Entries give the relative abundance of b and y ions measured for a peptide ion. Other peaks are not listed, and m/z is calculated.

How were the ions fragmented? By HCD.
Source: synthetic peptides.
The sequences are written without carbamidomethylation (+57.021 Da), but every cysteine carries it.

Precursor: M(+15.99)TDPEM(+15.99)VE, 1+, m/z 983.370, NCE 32
249.090/22 <b2>
364.117/26 <b3>
394.164/32 <y3>
590.213/18 <b5>
620.260/100 <y5>
735.287/13 <y6>
737.248/16 <b6>
836.316/11 <b7>

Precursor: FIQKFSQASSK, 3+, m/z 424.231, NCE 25
147.113/10 <y1>
196.611/1 <y4(2+)>
234.145/12 <y2>
260.640/1 <y5(2+)>
261.160/38 <b2>
304.156/1 <y6(2+)>
321.177/22 <y3>
332.694/1 <b5(2+)>
376.211/1 <b6(2+)>
377.690/2 <y7(2+)>
389.218/4 <b3>
392.214/37 <y4>
440.240/1 <b7(2+)>
441.738/36 <y8(2+)>
475.758/1 <b8(2+)>
505.767/100 <y9(2+)>
517.313/4 <b4>
520.273/14 <y5>
562.309/88 <y10(2+)>
607.305/40 <y6>
664.382/2 <b5>
751.414/3 <b6>
754.373/78 <y7>
879.472/1 <b7>
882.468/24 <y8>
950.509/1 <b8>
1010.527/1 <y9>

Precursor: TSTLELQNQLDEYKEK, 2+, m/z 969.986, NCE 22
147.113/25 <y1>
276.155/61 <y2>
290.135/21 <b3>
403.219/21 <b4>
404.250/58 <y3>
532.261/65 <b5>
567.314/66 <y4>
645.345/41 <b6>
696.356/100 <y5>
704.359/28 <y11(2+)>
768.881/38 <y12(2+)>
773.404/29 <b7>
811.383/50 <y6>
825.423/37 <y13(2+)>
875.947/67 <y14(2+)>
887.447/15 <b8>
896.934/25 <b15(2+)>
919.463/14 <y15(2+)>
924.467/40 <y7>
1015.505/29 <b9>
1052.526/32 <y8>
1128.589/19 <b10>
1166.569/81 <y9>
1243.616/35 <b11>
1294.627/67 <y10>
1372.659/20 <b12>
1407.711/73 <y11>
1535.722/9 <b13>
1536.754/50 <y12>
1663.817/7 <b14>
1792.860/6 <b15>

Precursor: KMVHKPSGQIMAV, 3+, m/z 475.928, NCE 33
118.086/100 <y1>
189.123/71 <y2>
260.143/4 <b2>
312.686/1 <b5(2+)>
320.164/3 <y3>
359.211/13 <b3>
361.213/1 <b6(2+)>
404.729/1 <b7(2+)>
433.239/3 <b8(2+)>
496.270/27 <b4>
497.269/63 <b9(2+)>
534.287/3 <y10(2+)>
553.811/76 <b10(2+)>
619.331/19 <b11(2+)>
624.365/7 <b5>
654.849/13 <b12(2+)>
993.530/4 <b9>
1106.614/2 <b10>

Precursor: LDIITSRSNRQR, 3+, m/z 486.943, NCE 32
175.119/29 <y1>
229.118/100 <b2>
303.178/5 <y2>
342.202/18 <b3>
452.247/6 <y7(2+)>
502.771/29 <y8(2+)>
559.313/49 <y9(2+)>
615.855/49 <y10(2+)>
642.855/5 <b11(2+)>
673.368/77 <y11(2+)>

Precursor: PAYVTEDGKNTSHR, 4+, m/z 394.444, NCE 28
156.593/4 <y2(2+)>
169.097/39 <b2>
175.119/19 <y1>
200.109/2 <y3(2+)>
250.632/2 <y4(2+)>
267.144/34 <y7(3+)>
305.486/12 <y8(3+)>
307.654/4 <y5(2+)>
312.178/24 <y2>
332.160/74 <b3>
348.500/1 <y9(3+)>
371.701/8 <y6(2+)>
382.183/5 <y10(3+)>
399.210/23 <y3>
400.212/67 <y7(2+)>
415.206/5 <y11(3+)>
431.229/42 <b4>
457.726/100 <y8(2+)>
469.560/3 <y12(3+)>
500.258/25 <y4>
522.247/50 <y9(2+)>
532.277/11 <b5>
538.256/2 <b10(2+)>
572.771/77 <y10(2+)>
614.300/54 <y5>
622.305/39 <y11(2+)>
661.319/3 <b6>
703.837/5 <y12(2+)>
742.395/2 <y6>
776.346/2 <b7>
799.417/6 <y7>
914.444/5 <y8>

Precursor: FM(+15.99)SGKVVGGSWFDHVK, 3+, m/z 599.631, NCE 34
147.113/40 <y1>
246.181/24 <y2>
295.111/35 <b2>
323.171/7 <y5(2+)>
333.668/4 <b6(2+)>
382.143/11 <b3>
383.240/59 <y3>
416.211/9 <y6(2+)>
439.165/4 <b4>
459.727/11 <y7(2+)>
488.238/5 <y8(2+)>
498.267/36 <y4>
516.749/9 <y9(2+)>
566.283/8 <y10(2+)>
567.260/19 <b5>
615.817/5 <y11(2+)>
645.336/84 <y5>
666.328/33 <b6>
679.864/6 <y12(2+)>
708.375/7 <y13(2+)>
751.891/26 <y14(2+)>
765.396/12 <b7>
776.356/4 <b14(2+)>
822.418/4 <b8>
825.409/15 <y15(2+)>
831.415/33 <y6>
879.439/6 <b9>
918.447/15 <y7>
966.471/10 <b10>
975.468/23 <y8>
1032.490/100 <y9>
1131.558/50 <y10>
1230.627/19 <y11>

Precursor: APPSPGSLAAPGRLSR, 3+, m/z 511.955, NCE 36
169.097/12 <b2>
175.119/5 <y1>
262.151/1 <y2>
266.150/2 <b3>
343.209/1 <y6(2+)>
353.182/1 <b4>
375.235/2 <y3>
378.727/2 <y7(2+)>
414.246/3 <y8(2+)>
470.788/2 <y9(2+)>
514.304/4 <y10(2+)>
542.815/8 <y11(2+)>
591.341/70 <y12(2+)>
634.857/29 <y13(2+)>
683.383/100 <y14(2+)>
685.410/5 <y6>
731.910/1 <y15(2+)>
756.448/3 <y7>
827.485/4 <y8>
1027.601/1 <y10>
1084.622/1 <y11>
1181.675/2 <y12>
1268.707/1 <y13>

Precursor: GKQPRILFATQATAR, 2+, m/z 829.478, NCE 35
175.119/100 <y1>
186.124/68 <b2>
246.156/15 <y2>
314.182/60 <b3>
347.204/6 <y3>
418.241/12 <y4>
506.309/11 <b9(2+)>
546.299/9 <y5>
556.832/12 <b10(2+)>
567.336/21 <b5>
620.862/13 <b11(2+)>
647.347/20 <y6>
656.380/16 <b12(2+)>
672.891/65 <y12(2+)>
680.420/7 <b6>
706.904/11 <b13(2+)>
718.384/33 <y7>
736.920/9 <y13(2+)>
793.504/14 <b7>
800.968/4 <y14(2+)>
865.453/51 <y8>
940.573/12 <b8>
978.537/55 <y9>
1011.610/17 <b9>
1091.621/45 <y10>
1112.657/14 <b10>
1240.716/14 <b11>
1311.753/11 <b12>
1412.801/7 <b13>
1483.838/12 <b14>

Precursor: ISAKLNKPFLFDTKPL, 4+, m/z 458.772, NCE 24
132.102/2 <y1>
201.123/4 <b2>
229.155/22 <y2>
229.652/1 <y4(2+)>
287.166/2 <y5(2+)>
333.871/1 <b9(3+)>
357.250/2 <y3>
360.700/5 <y6(2+)>
371.566/3 <b10(3+)>
378.242/1 <b7(2+)>
400.255/2 <b4>
417.242/1 <y7(2+)>
420.589/1 <b11(3+)>
458.297/8 <y4>
458.931/3 <b12(3+)>
492.613/1 <b13(3+)>
500.303/3 <b9(2+)>
513.340/1 <b5>
520.976/5 <y13(3+)>
535.312/1 <b14(3+)>
539.303/2 <y9(2+)>
544.656/12 <y14(3+)>
556.845/3 <b10(2+)>
567.663/6 <b15(3+)>
573.324/11 <y5>
573.666/100 <y15(3+)>
603.350/1 <y10(2+)>
627.382/1 <b6>
630.379/1 <b11(2+)>
660.372/1 <y11(2+)>
687.893/1 <b12(2+)>
716.914/3 <y12(2+)>
720.393/5 <y6>
738.417/1 <b13(2+)>
755.477/1 <b7>
780.961/1 <y13(2+)>
802.464/1 <b14(2+)>
833.477/1 <y7>
980.545/1 <y8>
999.599/1 <b9>
1077.598/1 <y9>
1205.693/1 <y10>

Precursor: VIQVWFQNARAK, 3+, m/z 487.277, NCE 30
147.113/9 <y1>
213.160/47 <b2>
218.150/6 <y2>
341.218/30 <b3>
344.198/7 <y6(2+)>
374.251/9 <y3>
417.733/32 <y7(2+)>
440.287/4 <b4>
445.288/15 <y4>
510.772/79 <y8(2+)>
559.331/45 <y5>
560.307/75 <y9(2+)>
624.336/100 <y10(2+)>
657.359/1 <b11(2+)>
680.878/35 <y11(2+)>
687.390/63 <y6>
834.458/85 <y7>
1020.537/80 <y8>
1119.606/12 <y9>

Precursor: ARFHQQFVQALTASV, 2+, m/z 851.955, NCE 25
118.086/1 <y1>
205.118/9 <y2>
228.146/2 <b2>
276.155/3 <y3>
375.214/2 <b3>
377.203/7 <y4>
458.233/2 <b7(2+)>
490.287/4 <y5>
507.767/5 <b8(2+)>
512.273/7 <b4>
561.324/4 <y6>
571.796/30 <b9(2+)>
607.315/100 <b10(2+)>
640.331/5 <b5>
663.857/58 <b11(2+)>
689.383/5 <y7>
714.381/58 <b12(2+)>
749.899/30 <b13(2+)>
768.390/6 <b6>
788.451/2 <y8>
793.415/36 <b14(2+)>
915.458/6 <b7>
1014.527/19 <b8>
1142.585/12 <b9>
1213.623/10 <b10>
1326.707/13 <b11>
1427.754/1 <b12>
1498.791/2 <b13>